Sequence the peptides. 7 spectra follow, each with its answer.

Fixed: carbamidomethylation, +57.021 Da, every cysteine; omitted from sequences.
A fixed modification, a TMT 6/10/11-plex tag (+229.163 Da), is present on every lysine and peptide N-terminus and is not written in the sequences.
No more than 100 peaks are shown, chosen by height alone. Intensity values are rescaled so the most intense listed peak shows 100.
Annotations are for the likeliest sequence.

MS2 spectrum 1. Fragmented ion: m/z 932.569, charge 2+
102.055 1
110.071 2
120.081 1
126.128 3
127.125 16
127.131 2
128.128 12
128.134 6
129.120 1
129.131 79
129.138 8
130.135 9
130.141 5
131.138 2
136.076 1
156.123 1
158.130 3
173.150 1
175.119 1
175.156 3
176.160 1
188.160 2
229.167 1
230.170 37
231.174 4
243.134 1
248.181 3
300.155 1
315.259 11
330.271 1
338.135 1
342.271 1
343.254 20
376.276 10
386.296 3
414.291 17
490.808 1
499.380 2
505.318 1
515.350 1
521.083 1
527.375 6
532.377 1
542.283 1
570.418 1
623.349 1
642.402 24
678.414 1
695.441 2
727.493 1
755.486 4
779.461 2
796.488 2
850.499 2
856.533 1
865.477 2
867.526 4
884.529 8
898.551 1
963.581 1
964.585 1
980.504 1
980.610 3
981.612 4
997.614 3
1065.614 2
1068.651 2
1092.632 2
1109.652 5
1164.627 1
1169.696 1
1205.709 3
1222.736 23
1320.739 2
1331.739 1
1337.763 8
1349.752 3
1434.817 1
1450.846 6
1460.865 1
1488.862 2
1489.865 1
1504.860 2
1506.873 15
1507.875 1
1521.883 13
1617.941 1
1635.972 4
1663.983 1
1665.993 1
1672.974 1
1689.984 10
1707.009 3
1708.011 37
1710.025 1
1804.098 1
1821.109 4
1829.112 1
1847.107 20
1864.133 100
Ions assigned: 1864.133 = precursor, 129.131 = reporter, 230.170 = intact tag, 642.402 = b(4), 1222.736 = y(8), 343.254 = b(1), 414.291 = b(2), 127.125 = reporter, 1521.883 = y(11), 128.128 = reporter, 315.259 = a(1), 376.276 = y(1), 130.135 = reporter, 129.138 = reporter, 1337.763 = y(9), 884.529 = b(6), 1450.846 = y(10), 527.375 = b(3), 128.134 = reporter, 1109.652 = y(7), 130.141 = reporter, 755.486 = b(5), 867.526 = y(5), 231.174 = intact tag isotope, 386.296 = a(2), 980.610 = y(6), 1205.709 = y(8)-17, 997.614 = b(7), 126.128 = reporter, 131.138 = reporter, 127.131 = reporter, 850.499 = y(5)-17, 1320.739 = y(9)-17, 1504.860 = y(11)-17, 1068.651 = b(8), 1488.862 = b(11), 779.461 = y(4)-17, 1092.632 = y(7)-17, 499.380 = a(3), 695.441 = y(3), 796.488 = y(4), 678.414 = y(3)-17, 515.350 = y(2)-17, 136.076 = immonium Y, 532.377 = y(2), 1489.865 = b(11) isotope, 1169.696 = b(9), 964.585 = y(6)-17 isotope, 490.808 = y(6)^2, 963.581 = y(6)-17, 856.533 = a(6), 1460.865 = a(11), 300.155 = internal ALD, 102.055 = immonium E, 243.134 = internal IE, 727.493 = a(5)
ID: LALDIEIATYRK [0.99]

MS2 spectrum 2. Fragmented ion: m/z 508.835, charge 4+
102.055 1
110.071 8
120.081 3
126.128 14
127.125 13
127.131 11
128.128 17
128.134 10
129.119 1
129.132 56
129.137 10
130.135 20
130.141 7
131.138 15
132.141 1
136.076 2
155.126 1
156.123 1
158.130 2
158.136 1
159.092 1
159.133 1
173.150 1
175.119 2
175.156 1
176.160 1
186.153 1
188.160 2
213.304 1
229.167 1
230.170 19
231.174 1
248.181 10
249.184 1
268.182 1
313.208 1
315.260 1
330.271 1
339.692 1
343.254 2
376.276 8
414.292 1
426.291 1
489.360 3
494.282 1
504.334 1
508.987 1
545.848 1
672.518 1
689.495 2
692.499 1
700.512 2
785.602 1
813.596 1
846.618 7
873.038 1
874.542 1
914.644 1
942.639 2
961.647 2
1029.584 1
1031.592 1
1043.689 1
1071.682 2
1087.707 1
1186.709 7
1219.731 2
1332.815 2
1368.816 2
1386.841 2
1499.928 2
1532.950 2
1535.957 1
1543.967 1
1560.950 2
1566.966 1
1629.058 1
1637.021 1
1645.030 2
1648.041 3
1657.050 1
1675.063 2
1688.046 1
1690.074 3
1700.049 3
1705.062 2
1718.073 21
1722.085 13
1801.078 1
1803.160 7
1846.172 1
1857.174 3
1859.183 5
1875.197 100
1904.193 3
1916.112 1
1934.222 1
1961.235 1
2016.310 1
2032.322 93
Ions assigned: 2032.322 = precursor, 129.132 = reporter, 130.135 = reporter, 230.170 = intact tag, 128.128 = reporter, 131.138 = reporter, 126.128 = reporter, 127.125 = reporter, 127.131 = reporter, 129.137 = reporter, 128.134 = reporter, 376.276 = y(1), 846.618 = y(3), 130.141 = reporter, 1186.709 = b(6), 1690.074 = y(8), 489.360 = y(2), 700.512 = b(2), 942.639 = b(4), 1219.731 = y(6), 343.254 = b(1), 1332.815 = y(7), 1071.682 = b(5), 961.647 = y(4), 315.260 = a(1), 813.596 = b(3), 545.848 = y(5)^2, 231.174 = intact tag isotope, 1543.967 = b(7), 672.518 = a(2), 785.602 = a(3), 1657.050 = b(8), 504.334 = precursor-18^4, 132.141 = reporter isotope, 914.644 = a(4), 1629.058 = a(8), 1043.689 = a(5), 102.055 = immonium E
ID: LKIEEDKLK [0.90]

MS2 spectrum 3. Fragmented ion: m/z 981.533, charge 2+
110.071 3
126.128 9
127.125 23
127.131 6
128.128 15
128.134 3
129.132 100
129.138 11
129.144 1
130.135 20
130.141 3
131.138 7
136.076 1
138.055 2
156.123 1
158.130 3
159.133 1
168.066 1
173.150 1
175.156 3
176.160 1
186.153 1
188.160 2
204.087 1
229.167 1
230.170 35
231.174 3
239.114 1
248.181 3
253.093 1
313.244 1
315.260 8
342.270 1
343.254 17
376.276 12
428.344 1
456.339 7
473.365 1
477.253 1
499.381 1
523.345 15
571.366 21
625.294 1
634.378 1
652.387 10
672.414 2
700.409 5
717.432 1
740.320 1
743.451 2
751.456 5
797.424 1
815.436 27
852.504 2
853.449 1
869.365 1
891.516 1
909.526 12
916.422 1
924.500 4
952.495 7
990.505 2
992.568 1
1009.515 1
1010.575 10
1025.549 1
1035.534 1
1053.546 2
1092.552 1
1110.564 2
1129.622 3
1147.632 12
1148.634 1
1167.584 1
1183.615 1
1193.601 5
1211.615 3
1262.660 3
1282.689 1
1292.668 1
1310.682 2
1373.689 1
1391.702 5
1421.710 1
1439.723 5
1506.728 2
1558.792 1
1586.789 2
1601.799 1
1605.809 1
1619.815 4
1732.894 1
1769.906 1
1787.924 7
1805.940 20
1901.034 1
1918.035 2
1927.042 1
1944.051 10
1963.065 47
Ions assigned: 129.132 = reporter, 230.170 = intact tag, 815.436 = b(5), 127.125 = reporter, 571.366 = b(3), 130.135 = reporter, 343.254 = b(1), 523.345 = y(2), 128.128 = reporter, 1147.632 = y(8), 376.276 = y(1), 909.526 = y(6), 129.138 = reporter, 652.387 = y(3), 1010.575 = y(7), 126.128 = reporter, 315.260 = a(1), 456.339 = b(2), 952.495 = b(6), 131.138 = reporter, 127.131 = reporter, 1439.723 = b(11), 751.456 = y(4), 1193.601 = b(9)-18, 1391.702 = y(10), 700.409 = b(4), 1619.815 = y(12), 924.500 = a(6), 128.134 = reporter, 231.174 = intact tag isotope, 130.141 = reporter, 1211.615 = b(9), 110.071 = immonium H, 1262.660 = y(9), 1129.622 = y(8)-18, 1506.728 = y(11), 852.504 = y(5), 1053.546 = b(7), 1310.682 = b(10), 1110.564 = b(8), 672.414 = a(4), 1586.789 = b(12), 1183.615 = a(9), 428.344 = a(2), 1025.549 = a(7), 1373.689 = y(10)-18, 129.144 = reporter, 1292.668 = b(10)-18, 1092.552 = b(8)-18, 634.378 = y(3)-18, 1421.710 = b(11)-18, 1148.634 = y(8) isotope, 1601.799 = y(12)-18, 239.114 = internal HT, 1035.534 = b(7)-18, 253.093 = internal DH, 1558.792 = a(12), 1282.689 = a(10), 992.568 = y(7)-18, 797.424 = b(5)-18, 891.516 = y(6)-18
ID: LLDEDHTGTVEFK [0.99]

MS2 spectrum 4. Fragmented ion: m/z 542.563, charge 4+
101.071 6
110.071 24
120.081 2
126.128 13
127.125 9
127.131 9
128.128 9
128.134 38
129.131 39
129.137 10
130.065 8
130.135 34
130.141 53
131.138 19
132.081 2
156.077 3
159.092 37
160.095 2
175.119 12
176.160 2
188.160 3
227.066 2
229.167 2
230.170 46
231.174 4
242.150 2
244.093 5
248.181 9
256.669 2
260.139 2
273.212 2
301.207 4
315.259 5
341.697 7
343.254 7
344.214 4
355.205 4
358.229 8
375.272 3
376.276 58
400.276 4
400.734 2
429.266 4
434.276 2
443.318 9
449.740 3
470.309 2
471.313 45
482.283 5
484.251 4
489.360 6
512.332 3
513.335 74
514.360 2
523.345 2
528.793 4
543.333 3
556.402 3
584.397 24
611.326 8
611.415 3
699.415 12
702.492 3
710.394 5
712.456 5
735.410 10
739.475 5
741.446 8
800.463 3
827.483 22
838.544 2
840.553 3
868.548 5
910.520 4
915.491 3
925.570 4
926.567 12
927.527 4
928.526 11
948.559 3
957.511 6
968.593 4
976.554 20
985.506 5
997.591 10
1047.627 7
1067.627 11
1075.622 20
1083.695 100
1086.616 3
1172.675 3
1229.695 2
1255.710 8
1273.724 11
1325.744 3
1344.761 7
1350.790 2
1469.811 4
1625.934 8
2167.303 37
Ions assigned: 130.141 = reporter, 230.170 = intact tag, 129.131 = reporter, 128.134 = reporter, 130.135 = reporter, 110.071 = immonium H, 976.554 = b(4), 1075.622 = b(5), 131.138 = reporter, 126.128 = reporter, 175.119 = y(1), 1273.724 = b(7), 129.137 = reporter, 127.131 = reporter, 128.128 = reporter, 127.125 = reporter, 1255.710 = b(7)-18, 611.326 = y(5), 1344.761 = b(8), 1047.627 = a(5), 482.283 = y(4), 710.394 = y(6), 231.174 = intact tag isotope, 948.559 = a(4), 1172.675 = b(6)
ID: MKEEVPTALVEAHVR [0.90]

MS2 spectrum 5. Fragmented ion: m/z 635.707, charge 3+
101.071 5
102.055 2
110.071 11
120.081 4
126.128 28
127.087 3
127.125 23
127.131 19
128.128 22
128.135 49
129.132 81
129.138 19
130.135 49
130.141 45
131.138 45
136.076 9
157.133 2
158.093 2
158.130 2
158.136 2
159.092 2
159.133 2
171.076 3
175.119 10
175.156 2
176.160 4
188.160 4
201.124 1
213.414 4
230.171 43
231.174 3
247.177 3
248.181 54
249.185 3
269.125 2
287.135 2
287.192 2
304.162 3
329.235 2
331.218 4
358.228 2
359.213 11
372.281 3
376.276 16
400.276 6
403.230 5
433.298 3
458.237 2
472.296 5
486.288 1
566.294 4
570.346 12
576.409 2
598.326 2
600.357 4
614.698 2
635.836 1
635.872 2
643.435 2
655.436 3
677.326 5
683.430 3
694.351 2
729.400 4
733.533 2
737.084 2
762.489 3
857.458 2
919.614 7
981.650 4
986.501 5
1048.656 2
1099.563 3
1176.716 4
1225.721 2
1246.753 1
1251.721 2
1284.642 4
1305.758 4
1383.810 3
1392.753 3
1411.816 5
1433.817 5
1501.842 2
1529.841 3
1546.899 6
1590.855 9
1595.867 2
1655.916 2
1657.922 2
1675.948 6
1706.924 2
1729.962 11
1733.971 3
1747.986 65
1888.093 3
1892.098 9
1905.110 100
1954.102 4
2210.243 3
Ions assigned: 1905.110 = precursor, 129.132 = reporter, 128.135 = reporter, 130.135 = reporter, 130.141 = reporter, 131.138 = reporter, 230.171 = intact tag, 126.128 = reporter, 127.125 = reporter, 128.128 = reporter, 129.138 = reporter, 127.131 = reporter, 376.276 = y(1), 359.213 = b(1), 919.614 = y(3), 1546.899 = y(8), 472.296 = b(2), 986.501 = b(6), 1433.817 = y(7), 101.071 = immonium Q, 729.400 = b(4), 1305.758 = y(6), 331.218 = a(1), 600.357 = b(3), 1176.716 = y(5), 1529.841 = b(8), 231.174 = intact tag isotope, 159.092 = immonium W, 1048.656 = y(4), 102.055 = immonium E, 857.458 = b(5), 1501.842 = a(8), 733.533 = y(2)
ID: ELQEQEWKK [0.90]

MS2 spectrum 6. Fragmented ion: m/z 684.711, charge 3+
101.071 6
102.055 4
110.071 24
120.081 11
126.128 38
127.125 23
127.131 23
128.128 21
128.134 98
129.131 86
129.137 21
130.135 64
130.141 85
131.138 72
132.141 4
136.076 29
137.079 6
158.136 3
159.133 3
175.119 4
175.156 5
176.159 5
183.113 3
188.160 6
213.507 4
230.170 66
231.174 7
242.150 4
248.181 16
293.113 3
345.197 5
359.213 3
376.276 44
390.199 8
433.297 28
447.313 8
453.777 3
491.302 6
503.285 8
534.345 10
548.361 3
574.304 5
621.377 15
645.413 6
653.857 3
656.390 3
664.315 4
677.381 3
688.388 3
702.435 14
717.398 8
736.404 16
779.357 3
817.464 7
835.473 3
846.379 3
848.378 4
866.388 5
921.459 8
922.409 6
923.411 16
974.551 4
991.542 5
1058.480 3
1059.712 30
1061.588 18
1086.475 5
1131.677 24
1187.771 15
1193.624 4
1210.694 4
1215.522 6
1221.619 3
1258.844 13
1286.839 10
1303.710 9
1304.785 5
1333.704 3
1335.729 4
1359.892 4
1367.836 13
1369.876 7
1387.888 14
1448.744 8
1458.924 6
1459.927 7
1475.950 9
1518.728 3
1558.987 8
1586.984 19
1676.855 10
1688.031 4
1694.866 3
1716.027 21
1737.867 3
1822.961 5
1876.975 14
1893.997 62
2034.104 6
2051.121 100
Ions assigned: 128.134 = reporter, 129.131 = reporter, 130.141 = reporter, 131.138 = reporter, 230.170 = intact tag, 130.135 = reporter, 376.276 = y(1), 126.128 = reporter, 127.125 = reporter, 127.131 = reporter, 129.137 = reporter, 128.128 = reporter, 1061.588 = b(5), 1676.855 = b(10), 1448.744 = b(8), 231.174 = intact tag isotope, 491.302 = y(2), 991.542 = y(6), 132.141 = reporter isotope, 1193.624 = a(6), 102.055 = immonium E, 359.213 = b(1), 1221.619 = b(6)
ID: ETEKDCLNLDK [0.90]

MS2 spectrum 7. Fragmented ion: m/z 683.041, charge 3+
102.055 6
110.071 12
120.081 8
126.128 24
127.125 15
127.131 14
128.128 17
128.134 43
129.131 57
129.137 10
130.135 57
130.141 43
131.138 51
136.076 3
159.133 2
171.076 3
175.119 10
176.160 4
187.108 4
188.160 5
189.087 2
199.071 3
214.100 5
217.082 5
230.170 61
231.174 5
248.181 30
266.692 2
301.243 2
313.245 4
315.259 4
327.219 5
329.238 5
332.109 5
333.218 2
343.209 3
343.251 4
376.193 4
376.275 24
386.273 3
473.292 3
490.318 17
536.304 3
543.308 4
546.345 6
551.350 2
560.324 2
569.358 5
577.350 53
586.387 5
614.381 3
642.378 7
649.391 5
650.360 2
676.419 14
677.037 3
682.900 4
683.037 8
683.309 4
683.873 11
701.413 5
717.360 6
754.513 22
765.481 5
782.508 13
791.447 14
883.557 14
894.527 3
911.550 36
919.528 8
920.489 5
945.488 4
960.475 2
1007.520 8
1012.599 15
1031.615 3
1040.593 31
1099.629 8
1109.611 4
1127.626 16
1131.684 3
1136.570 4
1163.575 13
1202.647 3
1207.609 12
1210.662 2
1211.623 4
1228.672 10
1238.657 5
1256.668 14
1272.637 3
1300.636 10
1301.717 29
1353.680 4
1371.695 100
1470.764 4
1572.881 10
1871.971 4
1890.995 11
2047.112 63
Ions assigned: 1371.695 = b(10), 2047.112 = precursor, 230.170 = intact tag, 129.131 = reporter, 130.135 = reporter, 577.350 = y(3), 131.138 = reporter, 130.141 = reporter, 128.134 = reporter, 911.550 = b(6), 1040.593 = b(7), 376.275 = y(1), 126.128 = reporter, 754.513 = a(5), 490.318 = y(2), 128.128 = reporter, 1127.626 = b(8), 1012.599 = a(7), 127.125 = reporter, 791.447 = y(5), 676.419 = y(4), 127.131 = reporter, 883.557 = a(6), 1256.668 = b(9), 782.508 = b(5), 1228.672 = a(9), 129.137 = reporter, 683.037 = precursor^3, 1099.629 = a(8), 1007.520 = y(7), 102.055 = immonium E, 1238.657 = b(9)-18, 586.387 = b(3), 920.489 = y(6), 765.481 = b(5)-17, 332.109 = internal SED, 231.174 = intact tag isotope, 217.082 = internal ES, 569.358 = b(3)-17, 1136.570 = y(8), 1109.611 = b(8)-18, 187.108 = internal VS, 1353.680 = b(10)-18, 1470.764 = b(11), 894.527 = b(6)-17, 386.273 = b(1), 473.292 = y(2)-17, 677.037 = precursor-18^3, 199.071 = internal ES-18, 333.218 = b(4)-18^2, 560.324 = y(3)-17, 189.087 = internal ES-28
ID: RISPVEESEDVSNK [0.99]

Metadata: Material from Homo sapiens was analysed. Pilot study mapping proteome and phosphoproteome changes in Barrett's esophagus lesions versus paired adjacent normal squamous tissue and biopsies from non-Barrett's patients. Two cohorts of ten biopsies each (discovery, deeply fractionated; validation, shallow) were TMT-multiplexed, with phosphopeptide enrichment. Digested with trypsin. Which instrument? Q Exactive HF-X. Peaks come from MaxQuant's processed lists, in which most multiply charged fragments are given as 1+.